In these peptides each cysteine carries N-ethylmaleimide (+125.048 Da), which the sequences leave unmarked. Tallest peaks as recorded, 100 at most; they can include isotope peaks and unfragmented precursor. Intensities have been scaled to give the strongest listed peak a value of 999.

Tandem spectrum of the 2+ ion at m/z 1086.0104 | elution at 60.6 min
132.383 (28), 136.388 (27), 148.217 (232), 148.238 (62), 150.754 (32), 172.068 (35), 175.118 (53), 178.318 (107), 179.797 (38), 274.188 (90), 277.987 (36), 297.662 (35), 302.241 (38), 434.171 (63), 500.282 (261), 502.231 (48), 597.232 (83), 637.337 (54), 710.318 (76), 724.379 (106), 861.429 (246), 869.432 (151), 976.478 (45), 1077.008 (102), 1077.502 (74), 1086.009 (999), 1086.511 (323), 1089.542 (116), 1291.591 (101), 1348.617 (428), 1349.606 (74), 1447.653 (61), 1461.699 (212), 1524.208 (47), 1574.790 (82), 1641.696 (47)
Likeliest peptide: GNFDYLLGSDIDHSHPEVR
Estimated probability: 99%
Modified residues: none | Intensity explained: 82% | Cleavages seen: 14 of 18 | Residues whose order the peaks leave open: G1-N2, F3-D4, S9-D10, P16-E17
Marked peaks:
172.068  b2
175.118  y1
274.188  y2
434.171  b4
500.282  y4
597.232  b5
637.337  y5
710.318  b6
724.379  y6
861.429  y7
869.432  y15++
976.478  y8
1077.008  precursor-H2O++
1077.502  precursor-H2O++ isotope
1086.009  precursor++
1086.511  precursor++ isotope
1089.542  y9
1291.591  y11
1348.617  y12
1447.653  b13
1461.699  y13
1574.790  y14

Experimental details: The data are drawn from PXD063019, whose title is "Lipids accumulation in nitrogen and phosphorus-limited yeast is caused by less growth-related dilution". Species listed for the study: Yarrowia lipolytica and Rhodotorula toruloides. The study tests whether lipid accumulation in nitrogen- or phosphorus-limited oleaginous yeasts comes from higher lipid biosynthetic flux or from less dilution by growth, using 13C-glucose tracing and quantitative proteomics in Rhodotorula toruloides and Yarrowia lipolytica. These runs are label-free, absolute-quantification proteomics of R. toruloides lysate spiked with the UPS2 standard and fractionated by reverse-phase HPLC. Conditions of this sample: strain: IFO0880; material: cells; method: label-free data-dependent acquisition, Orbitrap Fusion Lumos. Enzyme: trypsin. Fragmentation | HCD.